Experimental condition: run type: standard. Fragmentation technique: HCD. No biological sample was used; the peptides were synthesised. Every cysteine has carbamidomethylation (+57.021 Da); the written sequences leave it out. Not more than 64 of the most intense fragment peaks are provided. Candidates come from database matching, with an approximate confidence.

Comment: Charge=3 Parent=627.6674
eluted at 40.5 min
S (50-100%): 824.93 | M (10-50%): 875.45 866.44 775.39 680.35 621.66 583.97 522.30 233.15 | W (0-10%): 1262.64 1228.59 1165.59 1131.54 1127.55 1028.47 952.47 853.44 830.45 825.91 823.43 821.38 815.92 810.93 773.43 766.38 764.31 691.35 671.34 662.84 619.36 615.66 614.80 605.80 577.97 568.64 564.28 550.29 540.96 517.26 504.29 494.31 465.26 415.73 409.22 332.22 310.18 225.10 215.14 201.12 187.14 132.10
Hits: {"HSLALPPGGVEEHGPAVTL": "firm, 99%"}
Modifications: none
Chemical formula: C84H133N23O26
Error: +0.6 ppm
Explained intensity: 85%
Bond coverage: 14 of 18
Observed mass: 1879.980 Da
Residues the ladder does not order: H1-S2, L3-A4, E12-H13, P15-A16
Peak assignments: 132.10: y1, 201.12: internal SL, 215.14: y2-H2O, 225.10: b2, 233.15: y2, 310.18: b6^2+, 332.22: y3, 409.22: b4, 415.73: b9^2+, 465.26: b10^2+, 494.31: a5, 504.29: b5-H2O, 522.30: b5, 619.36: b6, 621.66: parent-H2O^3+, 662.84: b13^2+, 671.34: y14-H2O^2+, 680.35: y14^2+, 691.35: b14^2+, 766.38: b16-H2O^2+, 773.43: b8, 775.39: b16^2+, 815.92: b17-H2O^2+, 823.43: y8, 824.93: b17^2+, 830.45: b9, 866.44: b18-H2O^2+, 875.45: b18^2+, 952.47: y9, 1165.59: y12, 1262.64: y13